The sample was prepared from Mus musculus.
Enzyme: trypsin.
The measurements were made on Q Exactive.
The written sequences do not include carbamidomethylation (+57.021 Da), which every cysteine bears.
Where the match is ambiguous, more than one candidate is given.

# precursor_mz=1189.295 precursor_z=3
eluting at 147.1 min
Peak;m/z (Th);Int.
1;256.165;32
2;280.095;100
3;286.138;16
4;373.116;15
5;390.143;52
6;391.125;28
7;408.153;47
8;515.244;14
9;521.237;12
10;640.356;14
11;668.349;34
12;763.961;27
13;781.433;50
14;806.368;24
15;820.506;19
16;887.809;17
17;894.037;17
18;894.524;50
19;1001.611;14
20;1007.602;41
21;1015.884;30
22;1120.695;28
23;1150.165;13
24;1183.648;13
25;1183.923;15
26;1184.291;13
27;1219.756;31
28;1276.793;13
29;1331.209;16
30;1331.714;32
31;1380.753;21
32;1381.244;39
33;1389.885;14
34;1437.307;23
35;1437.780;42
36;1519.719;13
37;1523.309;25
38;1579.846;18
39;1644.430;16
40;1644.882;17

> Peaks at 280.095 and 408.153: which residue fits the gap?
With a residue mass of 128.059, glutamine (Q) matches the gap of 128.058.

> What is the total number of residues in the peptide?
It contains 32 residues.

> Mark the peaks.
256.165 = b3 | 280.095 = y2 | 286.138 = internal LGD | 390.143 = y3-H2O | 391.125 = y3-NH3 | 408.153 = y3 | 521.237 = y4 | 640.356 = a6 | 668.349 = b6 | 763.961 = b14++ | 781.433 = b7 | 806.368 = y7 | 820.506 = b15++ | 894.037 = b16++ | 894.524 = b8 | 1001.611 = b18++ | 1007.602 = b9 | 1120.695 = b10 | 1150.165 = b21++ | 1219.756 = b11 | 1331.209 = b24++ | 1331.714 = b24++ M+1 | 1380.753 = b25++ | 1381.244 = b25++ M+1 | 1523.309 = b28++ | 1579.846 = b29++

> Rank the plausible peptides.
* AIAFQHLLLLVGLHIFKSPAESCDVLGDIQTC	0.99